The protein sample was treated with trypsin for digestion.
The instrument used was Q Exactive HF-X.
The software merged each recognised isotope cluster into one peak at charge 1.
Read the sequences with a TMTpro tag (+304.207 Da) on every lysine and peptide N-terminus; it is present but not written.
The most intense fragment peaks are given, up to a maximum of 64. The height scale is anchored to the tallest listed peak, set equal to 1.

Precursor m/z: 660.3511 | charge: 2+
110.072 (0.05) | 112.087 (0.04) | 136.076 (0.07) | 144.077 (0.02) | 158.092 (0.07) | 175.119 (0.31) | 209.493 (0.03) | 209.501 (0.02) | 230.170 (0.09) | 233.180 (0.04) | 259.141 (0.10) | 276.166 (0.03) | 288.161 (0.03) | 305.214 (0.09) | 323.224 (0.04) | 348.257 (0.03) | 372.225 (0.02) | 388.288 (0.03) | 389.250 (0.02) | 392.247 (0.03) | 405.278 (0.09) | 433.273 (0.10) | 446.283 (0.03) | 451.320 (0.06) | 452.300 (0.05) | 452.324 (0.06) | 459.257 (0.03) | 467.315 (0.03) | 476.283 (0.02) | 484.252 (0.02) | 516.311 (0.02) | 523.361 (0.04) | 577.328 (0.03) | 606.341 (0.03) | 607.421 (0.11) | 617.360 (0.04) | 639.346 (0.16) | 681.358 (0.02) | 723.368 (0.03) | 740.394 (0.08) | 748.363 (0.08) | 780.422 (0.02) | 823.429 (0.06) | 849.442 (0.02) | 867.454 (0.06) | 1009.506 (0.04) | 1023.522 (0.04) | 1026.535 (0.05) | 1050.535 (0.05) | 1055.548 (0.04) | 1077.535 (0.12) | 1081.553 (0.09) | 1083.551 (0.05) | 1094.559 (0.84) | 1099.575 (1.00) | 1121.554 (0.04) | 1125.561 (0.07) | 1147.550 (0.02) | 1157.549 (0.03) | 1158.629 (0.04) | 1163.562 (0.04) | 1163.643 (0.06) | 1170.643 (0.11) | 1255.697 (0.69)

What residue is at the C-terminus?
It is arginine (R).

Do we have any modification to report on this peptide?
Yes, it is modified: oxidation on M2.

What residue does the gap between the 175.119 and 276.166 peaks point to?
gap=101.047; residue=threonine (T); residue mass=101.048

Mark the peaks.
y1 = 175.119 | y2 = 276.166 | y3 = 389.250 | y4 = 476.283 | y5 = 639.346 | y6 = 740.394 | b1 = 433.273 | b3 = 681.358 | y1-NH3 = 158.092 | y2-NH3 = 259.141 | y3-NH3 = 372.225 | y4-NH3 = 459.257 | y6-NH3 = 723.368 | y7-CH4SO = 823.429 | b2-CH4SO = 516.311 | b3-CH4SO = 617.360 | b4-CH4SO = 780.422 | b5-CH4SO = 867.454 | b6-H2O = 1026.535 | a1 = 405.278 | immonium R-NH3 = 112.087 | immonium Y = 136.076 | whole tag = 305.214

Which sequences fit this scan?
QM[Oxidation]TYSLTR (0.99)

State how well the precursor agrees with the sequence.
From the calculated m/z, 660.3511, an error of +0.1 ppm follows.

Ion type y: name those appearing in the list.
y1, y2, y3, y4, y5 and y6.

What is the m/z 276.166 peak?
m/z 276.166 corresponds to y2, i.e. the last 2 residues (TR), charge 1+.